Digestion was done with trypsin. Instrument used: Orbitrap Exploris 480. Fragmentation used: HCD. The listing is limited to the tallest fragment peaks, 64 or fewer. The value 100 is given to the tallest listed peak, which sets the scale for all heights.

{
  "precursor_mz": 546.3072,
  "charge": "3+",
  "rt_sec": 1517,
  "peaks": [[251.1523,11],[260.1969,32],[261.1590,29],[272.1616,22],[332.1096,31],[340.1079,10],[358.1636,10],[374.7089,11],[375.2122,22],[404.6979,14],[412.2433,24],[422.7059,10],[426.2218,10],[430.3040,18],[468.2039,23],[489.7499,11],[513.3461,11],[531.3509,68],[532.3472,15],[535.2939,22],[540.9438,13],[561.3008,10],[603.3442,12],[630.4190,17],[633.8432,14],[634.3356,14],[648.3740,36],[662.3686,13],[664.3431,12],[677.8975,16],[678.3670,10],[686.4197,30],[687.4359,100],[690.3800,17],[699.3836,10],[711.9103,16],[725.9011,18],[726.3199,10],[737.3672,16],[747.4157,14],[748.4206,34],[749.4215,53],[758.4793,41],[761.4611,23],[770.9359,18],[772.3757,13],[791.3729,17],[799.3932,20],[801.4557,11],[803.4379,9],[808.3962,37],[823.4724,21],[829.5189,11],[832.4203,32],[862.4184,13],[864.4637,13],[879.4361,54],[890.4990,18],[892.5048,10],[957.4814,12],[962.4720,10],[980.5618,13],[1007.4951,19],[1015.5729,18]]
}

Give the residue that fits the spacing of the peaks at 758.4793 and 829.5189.
Gap 71.0396: alanine (A), residue mass 71.0371.

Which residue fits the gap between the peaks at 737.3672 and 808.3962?
The peaks are 71.0290 apart, matching alanine (A) with residue mass 71.0371.

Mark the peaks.
y2 +LK 260.1969, y4 +GL 430.3040, y5 +T 531.3509, y6 +V 630.4190, y7 +G 687.4359, y8 +A 758.4793, y9 +A 829.5189, y11 +DA 1015.5729, b7 737.3672, b8 +A 808.3962, b8²⁺ 404.6979, b9 +A 879.4361, b11 +AG 1007.4951, y5-H2O 513.3461, b8-NH3 791.3729, b9-NH3 862.4184, internal-TGL 272.1616

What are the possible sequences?
TNVGHLDAAAGVTGLLK - 99%

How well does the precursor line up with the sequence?
The calculated m/z comes out at 546.3054, for an error of +3.3 ppm.

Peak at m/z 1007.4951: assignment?
Peak m/z 1007.4951 -> b11: the first 11 residues (TNVGHLDAAAG), charge 1+.